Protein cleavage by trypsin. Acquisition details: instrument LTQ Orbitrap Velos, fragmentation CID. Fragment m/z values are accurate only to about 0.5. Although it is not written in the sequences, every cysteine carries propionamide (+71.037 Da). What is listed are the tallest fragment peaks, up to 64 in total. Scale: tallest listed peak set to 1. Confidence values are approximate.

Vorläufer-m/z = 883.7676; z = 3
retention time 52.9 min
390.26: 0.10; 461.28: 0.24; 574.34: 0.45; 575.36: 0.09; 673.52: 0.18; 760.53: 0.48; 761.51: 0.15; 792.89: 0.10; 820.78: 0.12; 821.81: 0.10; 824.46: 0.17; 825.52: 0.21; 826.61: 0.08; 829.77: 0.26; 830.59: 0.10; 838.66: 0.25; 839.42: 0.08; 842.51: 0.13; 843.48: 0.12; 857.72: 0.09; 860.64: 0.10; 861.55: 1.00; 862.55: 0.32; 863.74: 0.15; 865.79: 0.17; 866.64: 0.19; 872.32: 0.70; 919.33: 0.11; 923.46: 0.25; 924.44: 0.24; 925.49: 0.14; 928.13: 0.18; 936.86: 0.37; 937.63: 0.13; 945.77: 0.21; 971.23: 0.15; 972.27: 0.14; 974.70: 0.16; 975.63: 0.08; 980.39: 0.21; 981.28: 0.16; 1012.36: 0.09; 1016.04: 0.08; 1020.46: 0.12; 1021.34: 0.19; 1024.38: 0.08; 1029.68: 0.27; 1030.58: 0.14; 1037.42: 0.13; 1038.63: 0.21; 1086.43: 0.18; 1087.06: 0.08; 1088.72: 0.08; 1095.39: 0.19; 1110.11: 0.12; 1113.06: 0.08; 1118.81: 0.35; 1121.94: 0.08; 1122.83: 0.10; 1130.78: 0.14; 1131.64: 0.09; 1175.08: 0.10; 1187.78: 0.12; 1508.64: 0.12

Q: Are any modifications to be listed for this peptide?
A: No reportable modification.

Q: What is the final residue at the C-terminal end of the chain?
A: Arginine, written R.

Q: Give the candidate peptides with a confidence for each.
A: {"EGNIYIRDNEQDNNLTSVLANTR": "very high"}

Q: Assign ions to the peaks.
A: 861.55 [y8] | 760.53 [y7] | 574.34 [y5] | 1118.81 [y19++] | 862.55 [y8 13C] | 1029.68 [b18-H2O++] | 838.66 [b14++] | 461.28 [y4] | 1038.63 [b18++] | 945.77 [b16++] | 1095.39 [b19++] | 673.52 [y6] | 974.70 [y9] | 761.51 [y7 13C] | 1130.78 [b20++] | 1037.42 [y18++] | 1187.78 [b21++] | 390.26 [y3] | 1175.08 [y20++] | 575.36 [y5 13C] | 1088.72 [y10] | 975.63 [y9 13C]

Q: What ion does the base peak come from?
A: m/z 861.55, ion y8, the last 8 residues (TSVLANTR), charge 1+.

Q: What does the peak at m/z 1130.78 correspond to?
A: The peak at m/z 1130.78 comes from b20++, that is, the first 20 residues (EGNIYIRDNEQDNNLTSVLA), charge 2+.

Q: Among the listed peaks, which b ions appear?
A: b14, b16, b18, b19, b20 and b21.

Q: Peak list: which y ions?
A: y3, y4, y5, y6, y7, y8, y9, y10, y18, y19 and y20.